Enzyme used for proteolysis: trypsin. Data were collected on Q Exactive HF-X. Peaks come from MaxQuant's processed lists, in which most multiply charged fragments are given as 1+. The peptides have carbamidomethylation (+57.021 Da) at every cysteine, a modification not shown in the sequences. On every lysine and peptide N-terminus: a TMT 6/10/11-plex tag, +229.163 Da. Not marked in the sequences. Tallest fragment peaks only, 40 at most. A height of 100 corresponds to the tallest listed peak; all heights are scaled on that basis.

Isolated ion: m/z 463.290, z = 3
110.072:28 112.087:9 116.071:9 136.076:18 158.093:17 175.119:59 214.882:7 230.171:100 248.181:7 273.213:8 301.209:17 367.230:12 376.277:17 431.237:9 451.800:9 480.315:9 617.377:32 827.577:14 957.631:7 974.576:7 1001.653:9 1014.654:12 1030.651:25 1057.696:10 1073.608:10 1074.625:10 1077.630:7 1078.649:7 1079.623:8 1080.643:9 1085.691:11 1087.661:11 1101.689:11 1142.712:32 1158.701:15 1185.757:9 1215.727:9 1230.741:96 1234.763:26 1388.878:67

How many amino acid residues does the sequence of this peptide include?
9 residues in total.

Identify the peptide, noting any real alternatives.
ALWKGAGAR (high, 99%)

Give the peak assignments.
112.09 = imm. R-17; 158.09 = y1-17; 175.12 = y1; 230.17 = cleaved tag; 273.21 = a1; 301.21 = b1; 431.24 = y5; 957.63 = b4; 974.58 = y7; 1014.65 = b5; 1057.70 = a6; 1085.69 = b6; 1087.66 = y8; 1142.71 = b7

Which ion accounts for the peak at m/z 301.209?
Peak at m/z 301.209, assigned b1: the first residue (A), charge 1+.

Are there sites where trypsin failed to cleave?
Yes: after K4 (1 in all).

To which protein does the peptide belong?
Electrogenic aspartate/glutamate antiporter SLC25A13, mitochondrial (SLC25A13, Q9UJS0), residues 577 to 585.